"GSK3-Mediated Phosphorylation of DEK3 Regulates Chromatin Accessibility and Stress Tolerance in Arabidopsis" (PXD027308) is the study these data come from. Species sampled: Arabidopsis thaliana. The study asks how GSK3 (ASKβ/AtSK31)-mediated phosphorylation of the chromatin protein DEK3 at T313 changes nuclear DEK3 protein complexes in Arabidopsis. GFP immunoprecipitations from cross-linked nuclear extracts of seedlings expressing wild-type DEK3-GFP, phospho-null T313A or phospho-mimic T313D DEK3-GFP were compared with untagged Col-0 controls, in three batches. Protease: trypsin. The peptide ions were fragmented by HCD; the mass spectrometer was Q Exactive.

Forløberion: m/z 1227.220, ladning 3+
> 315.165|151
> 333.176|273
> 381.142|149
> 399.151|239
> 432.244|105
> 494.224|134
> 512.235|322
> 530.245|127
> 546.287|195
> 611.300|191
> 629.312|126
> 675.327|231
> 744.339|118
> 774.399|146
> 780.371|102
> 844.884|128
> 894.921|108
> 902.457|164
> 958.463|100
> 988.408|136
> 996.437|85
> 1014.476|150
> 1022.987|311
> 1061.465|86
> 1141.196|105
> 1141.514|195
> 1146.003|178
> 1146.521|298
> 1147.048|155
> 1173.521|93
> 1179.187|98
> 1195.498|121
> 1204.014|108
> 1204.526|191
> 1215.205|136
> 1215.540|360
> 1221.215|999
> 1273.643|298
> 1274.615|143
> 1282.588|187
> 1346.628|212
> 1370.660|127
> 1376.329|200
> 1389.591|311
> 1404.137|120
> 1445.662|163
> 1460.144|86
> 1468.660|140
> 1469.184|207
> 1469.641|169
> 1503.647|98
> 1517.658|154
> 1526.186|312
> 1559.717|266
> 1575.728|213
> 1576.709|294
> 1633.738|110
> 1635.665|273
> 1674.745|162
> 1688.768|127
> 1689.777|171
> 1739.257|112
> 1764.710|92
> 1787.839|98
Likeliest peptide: EEGTLVDEDKGTDMDEKVENGDENKQVENVEGK
Confidence: 0.99
PTMs: none
Elemental formula: C148H239N41O66S
Explained intensity: 69%
Cleavages seen: 21 of 32
Identified fragments: y3-H2O+ = 315.165, y3+ = 333.176, b4-H2O+ = 399.151, y4+ = 432.244, b5-H2O+ = 512.235, b5+ = 530.245, y5+ = 546.287, b6-H2O+ = 611.300, b6+ = 629.312, y6+ = 675.327, b7+ = 744.339, y7+ = 774.399, y14++ = 780.371, y15++ = 844.884, y8+ = 902.457, y17++ = 958.463, b9+ = 988.408, b18++ = 996.437, y18-NH3++ = 1014.476, y18++ = 1022.987, b11+ = 1173.521, b22-NH3++ = 1195.498, b22++ = 1204.014, precursor-H2O+++ = 1221.215, y11+ = 1273.643, y23++ = 1282.588, y24++ = 1346.628, y12-H2O+ = 1370.660, b13+ = 1389.591, y25++ = 1404.137, y13+ = 1445.662, y26-NH3++ = 1460.144, y26++ = 1468.660, y27-NH3++ = 1517.658, y27++ = 1526.186, y14+ = 1559.717, y28++ = 1575.728, b15+ = 1635.665, y15+ = 1688.768, y15+ isotope = 1689.777, b16+ = 1764.710, y16+ = 1787.839